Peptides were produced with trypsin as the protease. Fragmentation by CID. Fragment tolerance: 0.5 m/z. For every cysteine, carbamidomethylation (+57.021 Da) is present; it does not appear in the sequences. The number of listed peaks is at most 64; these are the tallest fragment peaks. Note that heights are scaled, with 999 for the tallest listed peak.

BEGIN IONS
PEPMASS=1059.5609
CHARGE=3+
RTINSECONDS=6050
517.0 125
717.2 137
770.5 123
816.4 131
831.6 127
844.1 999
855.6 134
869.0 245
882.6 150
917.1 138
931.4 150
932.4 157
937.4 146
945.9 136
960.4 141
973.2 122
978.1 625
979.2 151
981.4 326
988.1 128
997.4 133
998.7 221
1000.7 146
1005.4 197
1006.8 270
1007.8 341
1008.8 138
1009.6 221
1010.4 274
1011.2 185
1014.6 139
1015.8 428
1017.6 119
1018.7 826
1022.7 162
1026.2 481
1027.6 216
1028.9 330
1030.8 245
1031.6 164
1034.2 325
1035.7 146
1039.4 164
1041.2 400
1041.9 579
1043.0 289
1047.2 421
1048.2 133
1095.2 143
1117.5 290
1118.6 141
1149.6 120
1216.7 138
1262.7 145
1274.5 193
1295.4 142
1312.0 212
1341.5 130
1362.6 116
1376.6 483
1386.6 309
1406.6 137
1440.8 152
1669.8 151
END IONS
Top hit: IVNVPFVIADATSLTQAGYVGEDVESILQK
Certainty: 0.90
Elemental formula: C143H230N34O47
Monoisotopic mass: 3175.6653 Da
Precursor error: -1.4 ppm
Bond coverage: 10 of 29
Precursor neutral mass: 3175.661 Da
Order not shown by the fragments: I1-V4, P5-I8, A9-L14, T15-Q16, A17-Y19, G21-E22, S26-K30
Peak labels: y26++ (1376.6); b19++ (981.4); y10 (1117.5); b20++ (1030.8); y16++ (869.0); b14 (1440.8); b16 (1669.8); b8 (882.6); y8 (931.4); b25++ (1295.4); y10 isotope (1118.6); y11 (1216.7); y6 (717.2); y7 (816.4); y12-NH3 (1362.6)